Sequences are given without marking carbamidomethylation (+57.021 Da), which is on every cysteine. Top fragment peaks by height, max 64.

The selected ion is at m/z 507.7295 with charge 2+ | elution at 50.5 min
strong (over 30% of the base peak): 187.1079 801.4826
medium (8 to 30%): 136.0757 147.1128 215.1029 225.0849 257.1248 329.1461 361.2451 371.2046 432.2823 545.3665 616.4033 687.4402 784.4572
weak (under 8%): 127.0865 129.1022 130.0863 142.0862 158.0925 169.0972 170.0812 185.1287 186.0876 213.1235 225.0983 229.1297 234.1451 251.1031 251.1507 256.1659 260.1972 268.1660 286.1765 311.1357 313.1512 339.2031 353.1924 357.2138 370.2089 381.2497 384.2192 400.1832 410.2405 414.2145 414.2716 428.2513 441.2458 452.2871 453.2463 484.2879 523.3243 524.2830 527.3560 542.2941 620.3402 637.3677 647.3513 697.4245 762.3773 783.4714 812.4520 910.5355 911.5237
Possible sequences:
1) FYWM[+15.9949]HSK (confidence 90%)
Modified residues: oxidation on M4
Formula: C49H63N11O11S
Monoisotopic mass: 1013.4429 Da
Matched intensity: 10%
Bonds covered: 4 of 6
Neutral mass: 1013.444 Da
Explained peaks: 147.1128 = y1, 234.1451 = y2, 371.2046 = y3, 311.1357 = b2, 129.1022 = y1-H2O, 130.0863 = y1-NH3, 353.1924 = y3-H2O, 136.0757 = imm Y

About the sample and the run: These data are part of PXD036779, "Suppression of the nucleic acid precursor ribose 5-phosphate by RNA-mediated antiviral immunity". Organism of origin: Homo sapiens. The study asks how the antiviral kinase PKR changes host glucose metabolism, and proposes that it phosphorylates and inhibits ribose 5-phosphate isomerase A (RPIA). In this proteomics part, split-Venus-tagged RPIA was co-expressed in PKR-suppressed HEK293 cells with either wild-type PKR or kinase-dead PKR (K296R). Complexes were captured by GFP-Trap to map phosphorylated residues. GFP-Trap capture from RIPA lysates; TCEP/CAA reduction-alkylation, trypsin digestion; nanoLC on Acclaim PepMap C18 (50 cm), 98 min gradient; Orbitrap Fusion Tribrid, DDA; Byonic search for phosphosites. Sample details: strain: HEK293 (PKR suppressed); material: cells; time: 48 h after transfection; extract: GFP-Trap pull-down, tryptic digest. Digestion: trypsin. For these measurements the instrument was Orbitrap Fusion.